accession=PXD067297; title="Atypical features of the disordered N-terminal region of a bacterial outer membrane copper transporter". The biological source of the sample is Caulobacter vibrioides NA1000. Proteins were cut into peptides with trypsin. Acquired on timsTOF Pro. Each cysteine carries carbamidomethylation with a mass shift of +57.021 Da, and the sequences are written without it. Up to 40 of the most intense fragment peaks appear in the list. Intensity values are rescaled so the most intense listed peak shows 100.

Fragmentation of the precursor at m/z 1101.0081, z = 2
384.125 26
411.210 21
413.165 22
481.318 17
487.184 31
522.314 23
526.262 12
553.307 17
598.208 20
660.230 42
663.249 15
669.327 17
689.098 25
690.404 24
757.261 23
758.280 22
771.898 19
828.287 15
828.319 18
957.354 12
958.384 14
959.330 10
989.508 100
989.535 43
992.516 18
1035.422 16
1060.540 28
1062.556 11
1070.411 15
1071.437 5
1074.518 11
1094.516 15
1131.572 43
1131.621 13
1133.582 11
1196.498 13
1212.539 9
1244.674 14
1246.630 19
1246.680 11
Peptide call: [+42.0106]-MNADADPAEIAAPSDPALYAR - high, 90%
Modifications: acetylation on the N-terminus
Formula: C94H145N25O34S
Monoisotopic mass: 2200.0106 Da
Cleavages seen: 8 of 20
Source protein: Inner membrane protein (CCNA_00072, A0A0H3C2N3)
Species: Caulobacter vibrioides
Observed mass: 2200.002 Da
Assignments:
* 522.314 = y4
* 690.404 = y6
* 989.508 = y9
* 1060.540 = y10
* 1131.572 = y11
* 1244.674 = y12
* 660.230 = b6
* 828.319 = b8
* 957.354 = b9
* 1212.539 = b12
* 413.165 = int. DPAE